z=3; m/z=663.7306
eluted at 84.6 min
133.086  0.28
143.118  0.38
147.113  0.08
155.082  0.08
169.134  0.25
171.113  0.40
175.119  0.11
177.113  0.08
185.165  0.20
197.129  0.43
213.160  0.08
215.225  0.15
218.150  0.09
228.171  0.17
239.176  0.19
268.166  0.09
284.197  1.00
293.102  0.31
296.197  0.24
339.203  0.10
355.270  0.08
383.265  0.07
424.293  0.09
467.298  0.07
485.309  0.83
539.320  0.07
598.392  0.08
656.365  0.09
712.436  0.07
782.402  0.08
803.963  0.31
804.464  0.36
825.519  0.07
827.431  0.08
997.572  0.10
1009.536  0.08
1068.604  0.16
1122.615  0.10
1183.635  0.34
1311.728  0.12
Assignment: GLLVPVVKN(deam)AGDLNIPGLAK
Chance of being right: 99%
Close rivals: none in contention
Error: +1.5 ppm
Explained intensity: 81%
Bonds covered: 13 of 19
Order not fixed by the main ion series: G1-L2, P5-V7, G11-D12, P16-L18
Fragment annotation: 147.113 y1 | 218.150 y2 | 485.309 y5 | 598.392 y6 | 712.436 y7 | 825.519 y8 | 997.572 y10 | 1068.604 y11 | 1183.635 y12 | 1311.728 y13 | 656.365 y13(2+) | 803.963 y16(2+) | 171.113 b2 | 284.197 b3 | 383.265 b4 | 143.118 a2 | 355.270 a4 | 155.082 internal PG | 169.134 internal VP-CO | 185.165 internal LV-CO | 197.129 internal VP | 213.160 internal LV | 228.171 internal VK | 268.166 internal IPG | 296.197 internal VPV | 339.203 internal PGLA | 424.293 internal PVVK | 539.320 internal PVVKN(deam) | 804.464 y16(2+) M+1

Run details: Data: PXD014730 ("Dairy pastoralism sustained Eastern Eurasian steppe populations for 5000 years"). Sample conditions: organism: Homo sapiens (ancient); material: dental calculus; extract: demineralized, SP3 protein extraction. Digestion protease: trypsin. The instrument in this experiment was Q Exactive.